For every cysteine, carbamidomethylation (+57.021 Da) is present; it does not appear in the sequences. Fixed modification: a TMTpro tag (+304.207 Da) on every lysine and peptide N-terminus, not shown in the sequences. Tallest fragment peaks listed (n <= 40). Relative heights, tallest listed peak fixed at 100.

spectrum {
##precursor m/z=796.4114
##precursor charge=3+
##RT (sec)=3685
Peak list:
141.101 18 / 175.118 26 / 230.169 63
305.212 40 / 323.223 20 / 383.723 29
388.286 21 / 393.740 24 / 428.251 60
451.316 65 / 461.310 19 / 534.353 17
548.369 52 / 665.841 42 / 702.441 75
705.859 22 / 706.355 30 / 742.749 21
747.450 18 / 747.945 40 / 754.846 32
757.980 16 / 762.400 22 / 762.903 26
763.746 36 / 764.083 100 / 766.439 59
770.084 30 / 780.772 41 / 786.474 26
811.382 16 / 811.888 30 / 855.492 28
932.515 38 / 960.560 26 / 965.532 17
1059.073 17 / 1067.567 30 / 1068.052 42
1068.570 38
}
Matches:
#1 RPLDS(ph)PEAEELPAM(ox)K (confidence 90%)
Formula: C88[13C]14H170N21[15N]4O35PS | Theoretical neutral mass: 2386.2101 Da | Share of listed intensity explained: 48% | Bonds covered: 5 of 14 | Source protein: Transcription initiation factor TFIID subunit 3 (TAF3, Q5VWG9) | Species: Homo sapiens
Fragment ions: 305.212 whole tag | 383.723 y(4)++ | 393.740 b(4)++ | 428.251 b(5)-H3PO4++ | 451.316 y(1) | 461.310 b(1) | 534.353 y(2)-CH4SO | 702.441 y(4)-CH4SO | 705.859 b(10)-H3PO4++ | 706.355 b(10)-H3PO4++ isotope | 754.846 b(10)++ | 762.400 b(11)-H3PO4++ | 762.903 b(11)-H3PO4++ isotope | 763.746 prec-H3PO4+++ | 766.439 y(4) | 786.474 b(4) | 811.382 b(11)++ | 811.888 b(11)++ isotope | 855.492 b(5)-H3PO4

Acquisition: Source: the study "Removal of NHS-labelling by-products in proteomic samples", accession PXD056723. Organisms in this study: Homo sapiens and Bos taurus. Tryptic digests labelled with TMTpro, quenched/treated with Tris, hydroxylamine or methylamine (or methanol, ammonium hydroxide for protein mix, 3 h); channels pooled and phosphopeptides enriched with magnetic Zr IMAC beads; LC-MS/MS on Orbitrap Ascend. Recorded for this sample: strain: Expi293; material: cell line tryptic peptides; treatment: pooled quench conditions; extract: phosphopeptide enriched (Zr IMAC); pooled channels: Tris, hydroxylamine, methylamine quench. Proteolysis: trypsin. Instrument: Orbitrap Ascend, HCD.